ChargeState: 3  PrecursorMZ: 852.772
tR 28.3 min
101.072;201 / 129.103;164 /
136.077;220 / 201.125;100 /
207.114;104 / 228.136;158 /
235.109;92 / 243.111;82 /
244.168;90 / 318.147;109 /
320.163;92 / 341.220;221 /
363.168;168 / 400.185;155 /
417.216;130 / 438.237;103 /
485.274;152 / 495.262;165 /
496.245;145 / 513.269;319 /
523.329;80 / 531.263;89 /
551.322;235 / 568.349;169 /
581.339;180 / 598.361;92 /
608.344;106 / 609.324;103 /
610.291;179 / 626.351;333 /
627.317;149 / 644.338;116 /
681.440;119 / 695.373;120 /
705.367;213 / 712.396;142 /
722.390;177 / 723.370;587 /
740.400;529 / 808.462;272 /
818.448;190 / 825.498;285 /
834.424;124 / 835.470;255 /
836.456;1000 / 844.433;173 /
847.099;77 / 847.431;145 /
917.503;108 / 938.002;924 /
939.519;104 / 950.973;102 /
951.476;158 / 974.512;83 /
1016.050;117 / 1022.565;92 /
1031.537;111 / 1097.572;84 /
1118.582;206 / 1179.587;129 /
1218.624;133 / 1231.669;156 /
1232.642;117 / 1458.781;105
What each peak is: y9 (974.512), y10 +G (1031.537), y11 +S (1118.582), y12 +I (1231.669), y14 +NI (1458.781), y18 2+ (938.002), y20 2+ +GV (1016.050), y21 2+ +Y (1097.572), b2 +YA (235.109), b3 +Q (363.168), y1-H2O (129.103), a2 (207.114), parent-NH3 3+ (847.099), internal PGY (318.147), internal YGV (320.163), internal NII (341.220), internal YGVP (417.216), imm(Q) (101.072), imm(Y) (136.077), parent-NH3 3+ M+1 (847.431)
First choice: YAQYGVPGYVNIISGPSKTGDIEK (90%)
Calculated monoisotopic mass: 2555.2908 Da | Bonds covered: 9 of 23 | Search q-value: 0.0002 | Protein's organism: Acididesulfobacillus acetoxydans

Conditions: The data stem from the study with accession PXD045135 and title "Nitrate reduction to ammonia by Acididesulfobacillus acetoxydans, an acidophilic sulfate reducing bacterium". The sample material stems from Acididesulfobacillus acetoxydans. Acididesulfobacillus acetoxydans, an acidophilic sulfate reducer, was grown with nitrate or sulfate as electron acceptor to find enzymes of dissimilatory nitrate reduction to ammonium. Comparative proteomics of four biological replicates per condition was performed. Sample details: strain: DSM 29876; material: cells; medium: anoxic basal medium with glycerol and yeast extract; time: mid-exponential phase; treatment: nitrate as electron acceptor (20 mM nitrate). Peptides were generated by digestion with trypsin. Which instrument and fragmentation? Orbitrap Exploris 480 and HCD.